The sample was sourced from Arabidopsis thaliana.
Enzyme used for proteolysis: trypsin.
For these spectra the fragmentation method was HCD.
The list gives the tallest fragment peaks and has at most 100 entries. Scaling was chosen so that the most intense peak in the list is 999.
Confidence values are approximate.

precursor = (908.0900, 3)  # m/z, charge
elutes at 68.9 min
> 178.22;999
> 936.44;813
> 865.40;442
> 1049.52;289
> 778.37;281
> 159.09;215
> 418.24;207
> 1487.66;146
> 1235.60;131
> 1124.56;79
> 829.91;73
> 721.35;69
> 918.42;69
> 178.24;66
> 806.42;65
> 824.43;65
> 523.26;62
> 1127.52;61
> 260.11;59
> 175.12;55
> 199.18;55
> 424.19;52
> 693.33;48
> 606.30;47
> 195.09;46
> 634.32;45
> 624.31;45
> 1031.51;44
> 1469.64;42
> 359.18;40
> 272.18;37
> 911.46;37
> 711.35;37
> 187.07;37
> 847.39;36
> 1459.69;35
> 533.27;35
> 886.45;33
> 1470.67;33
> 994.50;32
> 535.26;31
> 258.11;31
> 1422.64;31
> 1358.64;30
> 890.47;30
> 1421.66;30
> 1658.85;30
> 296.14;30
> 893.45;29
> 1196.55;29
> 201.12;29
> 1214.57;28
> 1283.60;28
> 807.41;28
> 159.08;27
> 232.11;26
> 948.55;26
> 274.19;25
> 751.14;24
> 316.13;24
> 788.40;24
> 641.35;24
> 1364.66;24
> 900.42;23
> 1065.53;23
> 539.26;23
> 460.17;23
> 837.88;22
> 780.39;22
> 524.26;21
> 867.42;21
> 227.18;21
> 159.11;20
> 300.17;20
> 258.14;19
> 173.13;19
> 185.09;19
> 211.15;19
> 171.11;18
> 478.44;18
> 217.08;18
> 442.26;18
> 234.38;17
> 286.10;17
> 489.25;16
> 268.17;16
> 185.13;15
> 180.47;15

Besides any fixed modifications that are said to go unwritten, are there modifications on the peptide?
No reportable modification.

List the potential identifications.
#1 GHTGAVTSISTDSSGEWIASGSTDGSVR (almost certain, 99%)

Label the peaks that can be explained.
mz,ion
159.08,TG internal
159.09,immonium W
171.11,AV internal
173.13,VT-28 internal
175.12,y1
185.13,IA internal
187.07,GE internal
195.09,b2
201.12,VT internal
217.08,TD internal
272.18,WI-28 internal
274.19,y2
296.14,b3
300.17,WI internal
316.13,EW internal
418.24,y4
424.19,b5
523.26,b6
533.27,y5
606.30,b7-18
624.31,b7
634.32,y6
693.33,b8-18
711.35,b8
721.35,y7
778.37,y8
806.42,b9-18
824.43,b9
847.39,y9-18
865.40,y9
893.45,b10-18
911.46,b10
918.42,y10-18
936.44,y10
994.50,b11-18
1031.51,y11-18
1049.52,y11
1127.52,b12
1196.55,b13-18
1214.57,b13
1235.60,y12
1283.60,b14-18
1421.66,y14
1469.64,b16-18
1487.66,b16